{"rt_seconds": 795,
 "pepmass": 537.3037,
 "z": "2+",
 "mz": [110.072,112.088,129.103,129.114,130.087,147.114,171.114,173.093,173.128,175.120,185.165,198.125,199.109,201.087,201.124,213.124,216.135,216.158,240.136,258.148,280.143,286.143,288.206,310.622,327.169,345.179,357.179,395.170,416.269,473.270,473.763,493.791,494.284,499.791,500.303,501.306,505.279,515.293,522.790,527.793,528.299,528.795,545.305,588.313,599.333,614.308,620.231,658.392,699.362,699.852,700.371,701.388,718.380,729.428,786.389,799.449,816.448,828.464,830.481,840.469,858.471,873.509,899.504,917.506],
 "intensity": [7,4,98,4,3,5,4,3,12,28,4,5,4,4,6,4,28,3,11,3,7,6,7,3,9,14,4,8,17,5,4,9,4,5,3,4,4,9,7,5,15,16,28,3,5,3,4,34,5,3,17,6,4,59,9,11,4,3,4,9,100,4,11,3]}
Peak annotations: y1 175.120, y2 288.206, y4 416.269, y5 545.305, y6 658.392, y7 729.428, y8 858.471, y9++ 493.791, b2 216.135, b3 345.179, y8-H2O 840.469, b2-H2O 198.125, b2-NH3 199.109, b3-H2O 327.169, prec-H2O++ 528.299, prec-NH3++ 528.795, int(EA-CO) 173.093, int(EA) 201.087, int(KE-H2O) 240.136, int(KE) 258.148, imm(R-NH3) 112.088, imm(R) 129.114
Assignment: SKEALEGAIR (confidence 0.99)
Elemental formula: C45H80N14O16 | Theoretical neutral mass: 1072.5877 Da | Precursor mass error: +4.8 ppm | Source protein: SAM-dependent methyltransferase (SAMN02745219_01216, A0A1M6EJD5) | Residues: 336-345 | Neutral mass: 1072.593 Da | Stretches of unproven order: G7-A8

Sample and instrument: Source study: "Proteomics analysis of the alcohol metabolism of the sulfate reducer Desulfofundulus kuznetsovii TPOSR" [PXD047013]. The sample derives from Desulfofundulus sp. TPOSR. The sample: strain: TPOSR (DSM 110707); genome: GCF_011393055.1; material: cells; treatment: lactate (20 mM) as electron donor; time: mid-exponential phase. Proteolysis was carried out with trypsin. Mass spectrometer Orbitrap Exploris 480, fragmentation HCD.